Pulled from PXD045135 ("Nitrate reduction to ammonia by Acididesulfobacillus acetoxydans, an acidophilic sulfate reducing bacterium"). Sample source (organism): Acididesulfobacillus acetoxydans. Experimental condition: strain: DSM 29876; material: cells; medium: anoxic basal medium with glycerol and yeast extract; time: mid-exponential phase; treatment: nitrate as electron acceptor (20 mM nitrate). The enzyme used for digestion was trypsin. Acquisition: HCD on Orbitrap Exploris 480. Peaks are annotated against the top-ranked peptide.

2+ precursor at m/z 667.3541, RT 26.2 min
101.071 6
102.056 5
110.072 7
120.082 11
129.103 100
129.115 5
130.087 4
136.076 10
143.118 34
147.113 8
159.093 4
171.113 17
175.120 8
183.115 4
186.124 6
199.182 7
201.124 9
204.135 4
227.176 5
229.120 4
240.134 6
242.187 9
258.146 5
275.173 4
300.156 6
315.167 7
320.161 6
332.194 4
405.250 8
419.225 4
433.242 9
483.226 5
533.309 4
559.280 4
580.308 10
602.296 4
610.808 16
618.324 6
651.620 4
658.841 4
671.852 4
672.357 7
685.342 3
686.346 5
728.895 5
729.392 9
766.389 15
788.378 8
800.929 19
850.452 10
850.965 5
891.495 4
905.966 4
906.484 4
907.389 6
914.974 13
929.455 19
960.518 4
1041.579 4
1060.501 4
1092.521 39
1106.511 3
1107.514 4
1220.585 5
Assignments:
- 147.113: y1 +K
- 204.135: y2 +G
- 332.194: y3 +Q
- 433.242: y4 +T
- 580.308: y5 +F
- 766.389: y6 +W
- 929.455: y7 +Y
- 1092.521: y8 +Y
- 610.808: y9(2+) +K
- 242.187: b2 +IK
- 405.250: b3 +Y
- 129.103: y1-H2O
- 130.087: y1-NH3
- 186.124: y2-H2O
- 315.167: y3-NH3
- 602.296: y9-NH3(2+)
- 658.841: p-NH3(2+)
- 101.071: Q immonium
- 120.082: F immonium
- 136.076: Y immonium
- 159.093: W immonium
Proposed sequence: IKYYWFTQGK (confident)
Bonds covered: 9 of 9; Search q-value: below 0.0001; Species: Acididesulfobacillus acetoxydans; Observed mass: 1332.694 Da